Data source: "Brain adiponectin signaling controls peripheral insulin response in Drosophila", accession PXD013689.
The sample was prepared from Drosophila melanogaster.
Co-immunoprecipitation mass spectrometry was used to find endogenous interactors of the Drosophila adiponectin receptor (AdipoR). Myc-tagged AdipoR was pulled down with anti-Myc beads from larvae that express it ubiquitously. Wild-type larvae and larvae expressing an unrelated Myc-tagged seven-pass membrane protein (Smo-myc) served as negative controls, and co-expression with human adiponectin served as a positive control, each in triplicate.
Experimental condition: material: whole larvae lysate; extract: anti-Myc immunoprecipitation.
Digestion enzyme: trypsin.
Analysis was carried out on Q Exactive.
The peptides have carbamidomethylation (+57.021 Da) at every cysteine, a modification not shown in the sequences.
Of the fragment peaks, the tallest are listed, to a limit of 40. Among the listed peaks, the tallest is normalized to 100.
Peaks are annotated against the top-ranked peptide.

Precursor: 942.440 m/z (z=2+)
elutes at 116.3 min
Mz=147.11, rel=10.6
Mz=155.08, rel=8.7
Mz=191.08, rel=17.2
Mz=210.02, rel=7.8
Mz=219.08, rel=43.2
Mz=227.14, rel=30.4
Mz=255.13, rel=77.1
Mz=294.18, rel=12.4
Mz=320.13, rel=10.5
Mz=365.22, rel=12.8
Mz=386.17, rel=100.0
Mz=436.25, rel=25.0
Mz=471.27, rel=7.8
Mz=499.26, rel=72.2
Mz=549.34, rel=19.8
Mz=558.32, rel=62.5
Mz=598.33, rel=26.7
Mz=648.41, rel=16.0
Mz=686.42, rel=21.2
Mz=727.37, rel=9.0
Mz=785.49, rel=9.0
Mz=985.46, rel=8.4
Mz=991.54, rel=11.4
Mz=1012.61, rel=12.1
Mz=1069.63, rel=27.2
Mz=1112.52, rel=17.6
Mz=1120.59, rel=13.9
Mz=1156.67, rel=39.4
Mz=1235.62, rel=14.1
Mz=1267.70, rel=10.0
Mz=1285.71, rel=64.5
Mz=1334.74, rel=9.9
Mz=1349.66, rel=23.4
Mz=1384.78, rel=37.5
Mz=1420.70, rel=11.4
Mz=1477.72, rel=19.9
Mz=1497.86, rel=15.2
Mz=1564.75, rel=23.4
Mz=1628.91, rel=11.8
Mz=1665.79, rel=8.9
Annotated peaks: {"147.11": "y1", "155.08": "b2-CH4SO", "191.08": "a2", "219.08": "b2", "294.18": "y2", "320.13": "b3", "365.22": "y3", "436.25": "y4", "549.34": "y5", "648.41": "y6", "991.54": "y9", "1120.59": "y10", "1235.62": "y11", "1349.66": "y12", "1420.70": "y13", "1477.72": "y14", "1564.75": "y15", "1665.79": "y16"}
Peptide: M[Oxidation]ATSGANDEDEVVIAAFK
Posterior probability: 99%
Elemental formula: C79H126N20O31S | Calculated monoisotopic mass: 1882.8619 Da | Matched intensity: 31% | Precursor neutral mass: 1882.865 Da | Residues the ladder does not order: M1-A2, D10-V12